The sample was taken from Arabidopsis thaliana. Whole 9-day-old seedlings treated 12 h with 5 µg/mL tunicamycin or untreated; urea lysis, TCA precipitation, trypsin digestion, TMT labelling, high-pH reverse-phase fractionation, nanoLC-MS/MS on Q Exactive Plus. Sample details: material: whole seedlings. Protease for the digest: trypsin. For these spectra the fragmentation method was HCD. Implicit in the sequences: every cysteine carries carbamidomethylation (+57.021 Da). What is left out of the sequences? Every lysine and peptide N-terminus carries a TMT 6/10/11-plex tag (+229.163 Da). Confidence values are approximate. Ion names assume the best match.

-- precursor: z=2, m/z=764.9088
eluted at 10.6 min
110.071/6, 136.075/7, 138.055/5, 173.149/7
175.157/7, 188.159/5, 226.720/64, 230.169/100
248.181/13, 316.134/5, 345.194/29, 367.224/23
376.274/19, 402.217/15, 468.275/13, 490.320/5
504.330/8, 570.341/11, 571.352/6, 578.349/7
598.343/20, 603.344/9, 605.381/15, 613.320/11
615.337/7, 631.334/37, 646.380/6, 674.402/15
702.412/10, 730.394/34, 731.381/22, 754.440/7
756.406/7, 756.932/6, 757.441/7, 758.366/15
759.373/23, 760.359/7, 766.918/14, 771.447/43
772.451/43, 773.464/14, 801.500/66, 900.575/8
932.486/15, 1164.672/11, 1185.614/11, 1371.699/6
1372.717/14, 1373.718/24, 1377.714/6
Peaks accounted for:
376.274 y1 +K
490.320 y2 +N
674.402 y4 +PS
771.447 y5 +P
345.194 b1 +D
402.217 b2 +G
598.343 b4 +PV
758.366 b5 +C
754.440 y5-NH3
570.341 a4
756.406 parent-NH3++
230.169 tag ion
571.352 a4 isotope
772.451 y5 isotope
773.464 y5 2nd isotope
Top hit: DGPVCPPSNK
Confidence: 99%
Alternative assignments: none found
PTMs: only the fixed ones; Bonds covered: 7 of 9; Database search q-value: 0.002; Observed mass: 1527.803 Da; Specificity: one end was not made by the enzyme; Order not shown by the fragments: P3-V4, P7-S8